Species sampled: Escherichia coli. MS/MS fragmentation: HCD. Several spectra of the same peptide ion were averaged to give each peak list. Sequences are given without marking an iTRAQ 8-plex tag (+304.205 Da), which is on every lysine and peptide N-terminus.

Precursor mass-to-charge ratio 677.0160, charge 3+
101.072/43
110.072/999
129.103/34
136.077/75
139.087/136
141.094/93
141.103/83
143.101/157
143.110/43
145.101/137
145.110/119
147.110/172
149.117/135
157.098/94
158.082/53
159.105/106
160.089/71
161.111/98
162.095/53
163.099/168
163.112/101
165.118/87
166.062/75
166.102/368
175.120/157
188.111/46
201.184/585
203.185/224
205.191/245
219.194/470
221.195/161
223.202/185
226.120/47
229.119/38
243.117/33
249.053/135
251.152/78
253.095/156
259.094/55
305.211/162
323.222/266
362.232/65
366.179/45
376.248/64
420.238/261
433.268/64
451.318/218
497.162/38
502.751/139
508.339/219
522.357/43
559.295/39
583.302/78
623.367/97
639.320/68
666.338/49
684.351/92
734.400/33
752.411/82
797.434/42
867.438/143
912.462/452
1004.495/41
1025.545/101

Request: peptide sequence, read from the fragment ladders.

The 3+ precursor ion, m/z 677.0160, has neutral mass 2028.026 Da.

Beginning at water plus a proton (19.018), read the y ions from the C-terminus:
y1 451.318: +432.300 = K(+304.21)
y2 508.339: +57.021 = G
y3 623.367: +115.028 = D
y4 752.411: +129.044 = E
y5 867.438: +115.027 = D
y6 1004.495: +137.057 = H
MH+ exceeds the last y ion by 1024.54, corresponding to unidentified residues

Reading the b ions from the N-terminus, with a proton (1.007) as the start:
b1 420.238: +419.231 = D with the terminal +304.21
b2 583.302: +163.064 = Y
b3 684.351: +101.049 = T
b4 797.434: +113.083 = L/I
b5 912.462: +115.028 = D
b6 1025.545: +113.083 = L/I

The peptide that matches is DYTLDIHDEDGK, with a calculated mass of 2028.026 Da. These steps cannot tell L from I.

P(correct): 99%
Matched peaks: 110.07 imm H, 136.08 imm Y, 305.21 tag ion, 366.18 int(DIH), 420.24 b1, 451.32 y1, 497.16 int(HDED), 502.75 y6++, 508.34 y2, 559.30 y7++, 583.30 b2, 623.37 y3, 639.32 b8++, 666.34 b3-H2O, 684.35 b3, 734.40 y4-H2O, 752.41 y4, 797.43 b4, 867.44 y5, 912.46 b5, 1004.50 y6, 1025.55 b6